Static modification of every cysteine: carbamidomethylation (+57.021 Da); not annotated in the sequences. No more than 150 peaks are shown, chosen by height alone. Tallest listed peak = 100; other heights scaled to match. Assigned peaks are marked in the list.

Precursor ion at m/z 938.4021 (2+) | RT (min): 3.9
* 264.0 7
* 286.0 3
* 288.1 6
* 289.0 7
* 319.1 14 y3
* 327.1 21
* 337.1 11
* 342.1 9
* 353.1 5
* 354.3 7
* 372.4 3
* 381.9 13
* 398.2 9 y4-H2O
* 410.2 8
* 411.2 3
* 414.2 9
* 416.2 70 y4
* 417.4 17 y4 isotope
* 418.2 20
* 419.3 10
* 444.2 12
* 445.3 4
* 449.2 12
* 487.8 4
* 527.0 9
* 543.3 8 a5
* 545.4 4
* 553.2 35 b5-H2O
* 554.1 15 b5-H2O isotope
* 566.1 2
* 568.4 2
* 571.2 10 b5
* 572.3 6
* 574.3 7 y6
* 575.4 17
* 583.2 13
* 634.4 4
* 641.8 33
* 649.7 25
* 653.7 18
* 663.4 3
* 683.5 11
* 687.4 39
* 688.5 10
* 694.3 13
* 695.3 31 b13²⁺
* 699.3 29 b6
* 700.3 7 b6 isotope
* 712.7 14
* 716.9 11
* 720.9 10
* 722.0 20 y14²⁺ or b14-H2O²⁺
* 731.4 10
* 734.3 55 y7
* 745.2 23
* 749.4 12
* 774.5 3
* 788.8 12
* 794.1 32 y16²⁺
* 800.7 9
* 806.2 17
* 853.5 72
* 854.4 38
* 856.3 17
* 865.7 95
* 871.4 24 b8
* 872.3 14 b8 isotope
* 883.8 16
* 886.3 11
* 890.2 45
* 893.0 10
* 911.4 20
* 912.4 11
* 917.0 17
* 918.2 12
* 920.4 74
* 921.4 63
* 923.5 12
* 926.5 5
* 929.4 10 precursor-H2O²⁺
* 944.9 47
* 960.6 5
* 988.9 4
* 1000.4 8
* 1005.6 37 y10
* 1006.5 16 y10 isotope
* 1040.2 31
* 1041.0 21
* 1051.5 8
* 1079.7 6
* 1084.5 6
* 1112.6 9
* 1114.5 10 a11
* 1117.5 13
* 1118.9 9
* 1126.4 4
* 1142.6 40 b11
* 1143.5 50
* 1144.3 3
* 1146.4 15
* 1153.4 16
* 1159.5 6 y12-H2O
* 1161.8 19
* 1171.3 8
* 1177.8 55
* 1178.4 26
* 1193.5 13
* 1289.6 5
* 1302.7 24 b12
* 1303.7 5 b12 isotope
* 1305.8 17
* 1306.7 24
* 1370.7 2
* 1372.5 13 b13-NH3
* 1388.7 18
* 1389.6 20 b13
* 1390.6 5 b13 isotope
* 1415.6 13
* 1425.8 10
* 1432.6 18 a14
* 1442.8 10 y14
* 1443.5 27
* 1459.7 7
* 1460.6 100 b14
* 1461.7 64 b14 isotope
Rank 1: CESGHKGDTAVCSAPGDK, firm, 99%
PTMs: only the fixed ones
Chemical formula: C73H118N24O30S2
Theoretical neutral mass: 1874.7887 Da
Matched intensity: 34%
Cleavages seen: 10 of 17
Protein match: Uncharacterized protein (Tb04.1D20.370, Q57Y20)
Measured neutral mass: 1874.790 Da

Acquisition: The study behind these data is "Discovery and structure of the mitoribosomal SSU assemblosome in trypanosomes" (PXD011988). The sample comes from Trypanosoma brucei brucei TREU927. Recorded for this sample: strain: TREU927; material: affinity-purified mitoribosomal small subunit assembly intermediate. The proteins were cleaved with trypsin. Spectra from LTQ Orbitrap Elite. Fragments were measured at unit resolution, so match them within 0.5 m/z.